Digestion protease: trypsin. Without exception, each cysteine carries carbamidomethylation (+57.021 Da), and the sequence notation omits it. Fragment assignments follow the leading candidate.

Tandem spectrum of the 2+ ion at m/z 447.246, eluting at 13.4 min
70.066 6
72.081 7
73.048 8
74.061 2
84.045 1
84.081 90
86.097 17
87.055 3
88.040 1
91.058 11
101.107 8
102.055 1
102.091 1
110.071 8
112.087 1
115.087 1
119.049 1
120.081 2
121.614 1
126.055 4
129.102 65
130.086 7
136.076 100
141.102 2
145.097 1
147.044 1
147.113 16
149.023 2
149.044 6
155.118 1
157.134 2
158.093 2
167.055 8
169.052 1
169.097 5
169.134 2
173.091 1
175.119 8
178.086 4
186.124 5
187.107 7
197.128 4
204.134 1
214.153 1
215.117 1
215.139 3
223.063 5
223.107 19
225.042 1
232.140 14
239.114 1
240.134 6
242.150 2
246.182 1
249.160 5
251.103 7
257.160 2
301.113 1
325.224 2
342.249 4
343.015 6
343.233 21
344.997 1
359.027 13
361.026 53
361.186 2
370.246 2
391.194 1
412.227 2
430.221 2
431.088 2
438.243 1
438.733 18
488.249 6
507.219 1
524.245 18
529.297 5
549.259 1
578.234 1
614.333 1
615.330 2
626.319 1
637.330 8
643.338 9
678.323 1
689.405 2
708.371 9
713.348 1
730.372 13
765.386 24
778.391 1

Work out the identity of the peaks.
y1 175.119, y2 232.140, y3 361.186, y4 524.245, y5 637.330, y6 708.371, y7 765.386, b2 186.124, b3 257.160, b4 370.246, y1-NH3 158.093, y2-NH3 215.117, y4-NH3 507.219, b2-NH3 169.097, b3-NH3 240.134, a1 101.107, a4 342.249, precursor-H2O^2 438.243, precursor-NH3^2 438.733, int. GAI 242.150, immonium E-H2O 84.045, immonium K-NH3 84.081, immonium L/I 86.097, immonium E 102.055, immonium R-NH3 112.087, immonium Y 136.076

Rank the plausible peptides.
KGAIYEGR (99%)

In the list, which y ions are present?
y1, y2, y3, y4, y5, y6 and y7.